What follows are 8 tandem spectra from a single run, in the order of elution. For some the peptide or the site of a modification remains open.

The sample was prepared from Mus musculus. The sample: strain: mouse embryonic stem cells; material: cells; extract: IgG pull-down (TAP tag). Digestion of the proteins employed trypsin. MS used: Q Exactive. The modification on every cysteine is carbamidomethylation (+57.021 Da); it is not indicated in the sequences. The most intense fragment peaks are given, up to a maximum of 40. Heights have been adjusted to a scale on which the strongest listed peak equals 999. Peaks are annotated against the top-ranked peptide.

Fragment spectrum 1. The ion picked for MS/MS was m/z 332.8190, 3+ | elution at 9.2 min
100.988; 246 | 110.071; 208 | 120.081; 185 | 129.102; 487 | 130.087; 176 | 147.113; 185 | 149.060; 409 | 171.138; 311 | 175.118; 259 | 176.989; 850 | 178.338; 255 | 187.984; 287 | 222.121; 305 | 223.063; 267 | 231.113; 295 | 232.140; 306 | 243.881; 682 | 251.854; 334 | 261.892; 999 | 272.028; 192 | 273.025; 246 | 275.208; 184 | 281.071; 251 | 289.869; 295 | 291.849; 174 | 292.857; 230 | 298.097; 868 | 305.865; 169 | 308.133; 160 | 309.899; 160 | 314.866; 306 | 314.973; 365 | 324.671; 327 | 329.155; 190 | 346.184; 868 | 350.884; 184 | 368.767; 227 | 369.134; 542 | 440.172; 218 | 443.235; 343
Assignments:
mz,ion
110.07,imm H
175.12,y1
222.12,y4^2
232.14,y2
298.10,b2
329.16,y3-NH3
346.18,y3
369.13,b3
440.17,b4
443.24,y4
Interpretation: CHAANPNGR
Assignment confidence: firm, 99%
Also possible: n/a
Calculated mass: 995.4355 Da | Share of listed intensity explained: 30% | Bond coverage: 7 of 8 | Residues the ladder does not order: C1-H2

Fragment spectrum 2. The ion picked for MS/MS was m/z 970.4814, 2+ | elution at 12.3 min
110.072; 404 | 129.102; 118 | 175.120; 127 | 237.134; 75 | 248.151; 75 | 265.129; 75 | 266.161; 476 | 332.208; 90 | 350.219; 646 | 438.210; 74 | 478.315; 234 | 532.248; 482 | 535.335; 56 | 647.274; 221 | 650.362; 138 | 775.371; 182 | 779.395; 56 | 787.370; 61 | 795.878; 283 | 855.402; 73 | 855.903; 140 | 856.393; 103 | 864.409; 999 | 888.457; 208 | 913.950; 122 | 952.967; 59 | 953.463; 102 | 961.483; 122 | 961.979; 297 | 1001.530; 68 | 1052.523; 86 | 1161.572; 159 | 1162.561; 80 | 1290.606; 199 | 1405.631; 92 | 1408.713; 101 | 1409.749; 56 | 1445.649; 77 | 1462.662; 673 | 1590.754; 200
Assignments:
mz,ion
110.07,imm H
175.12,y1
237.13,int VH
266.16,int HK
332.21,b3-H2O
350.22,b3
438.21,int HKGD
478.32,b4
532.25,y4
535.34,b5
647.27,y5
650.36,b6
775.37,y6
779.40,b7
787.37,y13-NH3^2
795.88,y13^2
855.40,y14-H2O^2
855.90,y14-NH3^2
864.41,y14^2
888.46,y7
913.95,y15^2
961.48,precursor-H2O^2
961.98,precursor-NH3^2
1001.53,y8
1052.52,b9
1161.57,y9
1290.61,y10
1405.63,y11
1408.71,b12
1445.65,y12-NH3
1462.66,y12
1590.75,y13
Interpretation: IVHKGDECILKDNNER
Assignment confidence: firm, 99%
Also possible: n/a
Calculated mass: 1938.9582 Da | Share of listed intensity explained: 92% | Bond coverage: 13 of 15 | Residues the ladder does not order: N13-E15

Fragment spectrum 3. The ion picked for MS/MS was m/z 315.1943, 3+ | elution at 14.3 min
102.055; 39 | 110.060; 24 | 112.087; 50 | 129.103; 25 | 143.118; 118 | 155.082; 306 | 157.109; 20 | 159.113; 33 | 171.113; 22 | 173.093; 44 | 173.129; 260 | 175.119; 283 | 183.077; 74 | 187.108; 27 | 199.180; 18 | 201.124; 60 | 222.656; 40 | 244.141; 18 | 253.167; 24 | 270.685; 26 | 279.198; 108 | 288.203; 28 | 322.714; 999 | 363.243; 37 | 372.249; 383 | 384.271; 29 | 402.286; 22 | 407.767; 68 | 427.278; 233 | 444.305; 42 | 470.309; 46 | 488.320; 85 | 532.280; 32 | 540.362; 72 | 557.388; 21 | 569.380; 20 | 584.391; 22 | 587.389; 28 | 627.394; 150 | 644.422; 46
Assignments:
mz,ion
102.06,a1
112.09,imm R-NH3
143.12,int AV-CO
157.11,y1-H2O
159.11,int VS-CO
171.11,int AV
173.09,a2
173.13,int SL-CO
175.12,y1
183.08,b2-H2O
187.11,int VS
201.12,int SL
222.66,y3^2
270.69,y4-NH3^2
279.20,y4^2
322.71,y5^2
363.24,y6-H2O^2
372.25,y6^2
407.77,y7^2
427.28,y3-NH3
444.31,y3
470.31,int SLLR
540.36,y4-NH3
557.39,y4
627.39,y5-NH3
644.42,y5
Interpretation: EAVSLLRR
Assignment confidence: firm, 99%
Also possible: n/a
Calculated mass: 942.5611 Da | Share of listed intensity explained: 83% | Bond coverage: 6 of 7 | Residues the ladder does not order: L6-R7

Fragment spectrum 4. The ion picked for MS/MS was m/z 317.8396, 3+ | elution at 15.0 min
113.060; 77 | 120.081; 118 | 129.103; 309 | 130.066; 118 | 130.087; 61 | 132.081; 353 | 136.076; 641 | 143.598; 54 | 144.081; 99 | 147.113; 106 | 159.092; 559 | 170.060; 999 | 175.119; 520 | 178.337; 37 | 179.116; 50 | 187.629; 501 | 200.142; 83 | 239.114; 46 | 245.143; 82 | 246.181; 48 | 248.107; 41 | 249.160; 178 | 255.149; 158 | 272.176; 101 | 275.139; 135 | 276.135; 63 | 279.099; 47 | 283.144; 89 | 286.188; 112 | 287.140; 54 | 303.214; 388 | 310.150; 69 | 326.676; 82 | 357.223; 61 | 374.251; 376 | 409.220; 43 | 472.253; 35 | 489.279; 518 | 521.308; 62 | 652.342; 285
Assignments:
mz,ion
136.08,imm Y
143.60,y2-NH3^2
159.09,imm W
175.12,y1
179.12,y3-NH3^2
187.63,y3^2
245.14,y4^2
272.18,a2
279.10,int YD
286.19,y2-NH3
303.21,y2
326.68,y5^2
357.22,y3-NH3
374.25,y3
472.25,y4-NH3
489.28,y4
652.34,y5
Interpretation: WLYDAKR
Assignment confidence: firm, 99%
Also possible: n/a
Calculated mass: 950.4974 Da | Share of listed intensity explained: 57% | Bond coverage: 5 of 6 | Residues the ladder does not order: W1-L2

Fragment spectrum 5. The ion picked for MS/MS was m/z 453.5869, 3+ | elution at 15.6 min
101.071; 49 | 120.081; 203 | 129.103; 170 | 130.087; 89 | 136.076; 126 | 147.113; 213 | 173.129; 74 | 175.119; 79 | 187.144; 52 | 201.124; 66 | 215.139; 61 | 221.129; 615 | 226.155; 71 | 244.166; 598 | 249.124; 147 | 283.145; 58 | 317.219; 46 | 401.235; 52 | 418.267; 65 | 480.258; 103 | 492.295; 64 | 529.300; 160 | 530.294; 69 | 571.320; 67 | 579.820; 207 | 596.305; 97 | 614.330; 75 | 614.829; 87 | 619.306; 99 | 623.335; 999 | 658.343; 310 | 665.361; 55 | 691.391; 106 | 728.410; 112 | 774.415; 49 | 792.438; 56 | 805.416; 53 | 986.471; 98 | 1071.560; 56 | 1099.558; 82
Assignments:
mz,ion
101.07,imm Q
129.10,y1-H2O
130.09,y1-NH3
147.11,y1
173.13,a2
201.12,b2
317.22,y3
418.27,y4
529.30,y5-NH3
579.82,y10^2
614.33,y11-H2O^2
614.83,y11-NH3^2
623.34,y11^2
665.36,b6-NH3
774.42,y7
1071.56,a10
1099.56,b10
Interpretation: ISVREPMQTGIK
Assignment confidence: firm, 99%
Also possible: n/a
Calculated mass: 1357.7388 Da | Share of listed intensity explained: 44% | Bond coverage: 7 of 11 | Residues the ladder does not order: V3-E5, P6-Q8

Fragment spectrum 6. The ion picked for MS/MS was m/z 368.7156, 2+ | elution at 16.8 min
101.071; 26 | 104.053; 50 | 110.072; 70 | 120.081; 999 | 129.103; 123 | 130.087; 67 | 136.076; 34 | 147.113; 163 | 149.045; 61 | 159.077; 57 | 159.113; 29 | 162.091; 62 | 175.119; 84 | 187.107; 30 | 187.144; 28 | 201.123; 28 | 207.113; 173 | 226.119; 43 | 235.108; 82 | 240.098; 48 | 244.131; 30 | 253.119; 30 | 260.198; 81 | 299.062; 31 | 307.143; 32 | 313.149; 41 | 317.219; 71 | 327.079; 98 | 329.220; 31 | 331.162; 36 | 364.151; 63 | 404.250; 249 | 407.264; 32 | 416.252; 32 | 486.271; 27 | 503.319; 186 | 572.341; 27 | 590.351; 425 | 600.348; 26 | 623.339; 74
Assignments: nothing assigned
Interpretation: unidentified

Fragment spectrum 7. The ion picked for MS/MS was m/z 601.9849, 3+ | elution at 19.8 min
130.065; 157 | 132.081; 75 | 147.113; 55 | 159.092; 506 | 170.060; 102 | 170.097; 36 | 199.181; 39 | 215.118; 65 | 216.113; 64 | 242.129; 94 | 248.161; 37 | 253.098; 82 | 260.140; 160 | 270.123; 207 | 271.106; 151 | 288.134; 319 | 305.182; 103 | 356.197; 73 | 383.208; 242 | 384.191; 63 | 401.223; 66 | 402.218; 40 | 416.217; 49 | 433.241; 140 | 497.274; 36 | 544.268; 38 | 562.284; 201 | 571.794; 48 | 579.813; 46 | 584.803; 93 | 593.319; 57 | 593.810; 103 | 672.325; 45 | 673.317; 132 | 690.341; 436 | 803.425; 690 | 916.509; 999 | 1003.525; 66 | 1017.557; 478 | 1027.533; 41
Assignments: nothing assigned
Interpretation: no confident match

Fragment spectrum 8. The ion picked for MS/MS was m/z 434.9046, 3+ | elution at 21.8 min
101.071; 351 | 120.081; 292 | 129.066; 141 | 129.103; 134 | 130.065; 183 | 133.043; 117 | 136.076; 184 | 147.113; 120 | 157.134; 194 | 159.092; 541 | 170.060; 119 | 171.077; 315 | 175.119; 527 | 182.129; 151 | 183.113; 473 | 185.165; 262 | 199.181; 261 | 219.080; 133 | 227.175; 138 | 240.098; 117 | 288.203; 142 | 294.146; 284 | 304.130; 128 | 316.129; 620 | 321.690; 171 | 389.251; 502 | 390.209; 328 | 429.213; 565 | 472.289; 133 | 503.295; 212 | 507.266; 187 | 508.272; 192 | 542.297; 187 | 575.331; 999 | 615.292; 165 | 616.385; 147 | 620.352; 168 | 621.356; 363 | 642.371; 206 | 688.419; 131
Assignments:
mz,ion
101.07,imm Q
133.04,imm C(cam)
159.09,imm W
175.12,y1
185.17,a2
288.20,y2
389.25,y3
575.33,y4
615.29,b5
688.42,y5
Interpretation: LVQNCLWTLR
Assignment confidence: firm, 99%
Also possible: n/a
Calculated mass: 1301.6914 Da | Share of listed intensity explained: 35% | Bond coverage: 5 of 9 | Residues the ladder does not order: L1-C5